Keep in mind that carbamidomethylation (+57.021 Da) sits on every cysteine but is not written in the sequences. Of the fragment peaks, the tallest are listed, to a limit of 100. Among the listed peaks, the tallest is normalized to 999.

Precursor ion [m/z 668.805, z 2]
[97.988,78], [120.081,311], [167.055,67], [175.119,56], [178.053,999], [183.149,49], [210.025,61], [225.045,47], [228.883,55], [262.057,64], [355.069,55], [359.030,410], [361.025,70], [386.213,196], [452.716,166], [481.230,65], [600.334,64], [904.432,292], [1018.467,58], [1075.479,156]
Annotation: y1 +R 175.119; y4 +GPG 386.213; y9 904.432; y9^2 452.716; y10^2 +G 481.230; y11 +G 1018.467; y12 +G 1075.479; immonium F 120.081
Plausible peptides:
- GGFGGGPGSNYGPGR 0.90
Chemical formula: C57H81N19O19; Matched intensity: 39%; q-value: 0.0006; Source protein: FIP (Fungus-Induced Protein) Related (fipr-21, Q20277); Location: 47-61; Taxon: Caenorhabditis elegans; Neutral mass: 1335.595 Da

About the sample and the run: Organism of origin: Caenorhabditis elegans. Sample conditions: material: whole animals, neuronal proteins labelled by TurboID; genotype: pan-neuronal pkc-1(A160E) gain of function; pan-neuronal TurboID; time: young adult; extract: streptavidin-enriched proteins, total peptides. The peptides come from proteins digested with trypsin. Fragmentation by HCD; spectra measured on Q Exactive HF.